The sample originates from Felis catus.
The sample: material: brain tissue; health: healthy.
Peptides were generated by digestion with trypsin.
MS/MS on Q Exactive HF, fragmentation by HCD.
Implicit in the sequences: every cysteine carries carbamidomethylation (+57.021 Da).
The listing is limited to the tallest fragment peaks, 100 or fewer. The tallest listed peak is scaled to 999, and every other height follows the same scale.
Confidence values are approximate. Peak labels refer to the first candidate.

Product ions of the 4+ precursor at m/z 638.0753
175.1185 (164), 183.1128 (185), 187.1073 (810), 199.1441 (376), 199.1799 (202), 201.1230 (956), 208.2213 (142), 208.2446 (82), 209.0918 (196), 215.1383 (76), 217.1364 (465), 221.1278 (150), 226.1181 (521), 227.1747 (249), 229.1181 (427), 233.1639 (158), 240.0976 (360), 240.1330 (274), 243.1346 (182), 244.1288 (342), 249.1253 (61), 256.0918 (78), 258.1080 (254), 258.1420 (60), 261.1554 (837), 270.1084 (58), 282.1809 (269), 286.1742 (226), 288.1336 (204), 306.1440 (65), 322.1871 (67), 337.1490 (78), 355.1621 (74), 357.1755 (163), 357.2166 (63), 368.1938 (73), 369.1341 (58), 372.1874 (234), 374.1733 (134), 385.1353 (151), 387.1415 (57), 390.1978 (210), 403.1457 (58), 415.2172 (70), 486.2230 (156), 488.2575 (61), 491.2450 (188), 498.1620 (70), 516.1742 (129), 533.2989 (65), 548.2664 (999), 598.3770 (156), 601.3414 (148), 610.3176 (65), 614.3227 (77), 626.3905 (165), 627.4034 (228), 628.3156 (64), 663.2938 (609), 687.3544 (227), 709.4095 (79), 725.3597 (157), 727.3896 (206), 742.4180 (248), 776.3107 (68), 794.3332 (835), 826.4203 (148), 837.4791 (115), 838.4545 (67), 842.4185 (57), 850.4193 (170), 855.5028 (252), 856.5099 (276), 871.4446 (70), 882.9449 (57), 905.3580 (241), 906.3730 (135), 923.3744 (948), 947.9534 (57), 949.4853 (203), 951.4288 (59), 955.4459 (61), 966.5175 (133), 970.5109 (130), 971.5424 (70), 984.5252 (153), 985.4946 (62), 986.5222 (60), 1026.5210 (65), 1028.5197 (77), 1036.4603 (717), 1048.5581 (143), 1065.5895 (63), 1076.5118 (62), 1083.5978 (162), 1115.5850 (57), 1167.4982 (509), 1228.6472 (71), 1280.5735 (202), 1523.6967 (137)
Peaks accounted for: 261.1554: y2 +NK; 390.1978: y3 +E; 491.2450: y4 +T; 548.2664: y5 +G; 663.2938: y6 +D; 794.3332: y7 +M; 923.3744: y8 +E; 1036.4603: y9 +I; 1167.4982: y10 +M; 1280.5735: y11 +L; 1523.6967: y13 +DK; 882.9449: y15^2 +KI; 201.1230: b2 +LS; 244.1288: y2-NH3; 372.1874: y3-H2O; 905.3580: y8-H2O; 183.1128: b2-H2O; 282.1809: b3-H2O; 187.1073: internal-SV; 199.1441: internal-VV; 215.1383: internal-IE-CO; 229.1181: internal-VE; 240.0976: internal-EQ-H2O; 240.1330: internal-EK-H2O; 243.1346: internal-IE; 258.1080: internal-EQ; 258.1420: internal-EK; 286.1742: internal-SVV; 357.1755: internal-VEQ; 374.1733: internal-MIE; 403.1457: internal-DGTE; 415.2172: internal-SVVE
Possible sequences:
* LSVVEQEKIDKLMIEMDGTENK (99%)
Modified residues: none
Precursor error: -1.7 ppm
Intensity explained: 58%
Bond coverage: 13 of 21
Protein: phosphopyruvate hydratase (ENO1, A0ABI8AHC4)
Organism: Felis catus
Residues whose order the peaks leave open: L1-S2, V3-E7, K8-I9, D10-K11, N21-K22